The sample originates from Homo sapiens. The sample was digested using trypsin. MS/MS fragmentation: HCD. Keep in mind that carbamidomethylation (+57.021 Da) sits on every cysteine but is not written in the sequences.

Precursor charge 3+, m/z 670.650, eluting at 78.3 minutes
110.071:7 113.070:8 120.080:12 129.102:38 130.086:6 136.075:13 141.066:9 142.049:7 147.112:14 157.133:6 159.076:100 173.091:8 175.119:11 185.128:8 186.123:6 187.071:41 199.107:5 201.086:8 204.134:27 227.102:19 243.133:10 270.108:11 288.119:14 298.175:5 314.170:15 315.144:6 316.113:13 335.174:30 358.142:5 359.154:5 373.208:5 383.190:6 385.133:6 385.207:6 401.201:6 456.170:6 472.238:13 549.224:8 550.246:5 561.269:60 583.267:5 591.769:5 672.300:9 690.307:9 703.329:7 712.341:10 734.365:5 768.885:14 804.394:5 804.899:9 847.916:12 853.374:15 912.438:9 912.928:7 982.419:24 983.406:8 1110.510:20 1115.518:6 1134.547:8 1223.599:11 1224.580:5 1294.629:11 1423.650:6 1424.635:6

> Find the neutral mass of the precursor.
2008.928 Da, from (m/z − 1.00728) × 3.

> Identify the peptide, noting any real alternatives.
N[Deamidated]AESAIEALKEYEPEMGK
Probability correct: 99%

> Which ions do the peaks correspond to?
y1-H2O: 129.102
y1-NH3: 130.086
Y immonium: 136.075
y1: 147.112
int(AI-CO): 157.133
a2: 159.076
int(AE-CO): 173.091
int(AI): 185.128
y2-H2O: 186.123
b2: 187.071
int(EP-CO): 199.107
int(AE): 201.086
y2: 204.134
int(EP): 227.102
int(IE): 243.133
a3: 288.119
int(AIE): 314.170
b3: 316.113
y3: 335.174
int(PEM): 358.142
int(AESA): 359.154
b4-H2O: 385.133
int(AIEA): 385.207
int(ESAI): 401.201
b5-H2O: 456.170
int(KEYE): 550.246
y5: 561.269
y6-H2O: 672.300
y6: 690.307
y12-H2O²⁺: 703.329
y12²⁺: 712.341
y13²⁺: 768.885
y14²⁺: 804.394
y15²⁺: 847.916
y7: 853.374
y16²⁺: 912.438
y8: 982.419
y9: 1110.510
y10: 1223.599
y11: 1294.629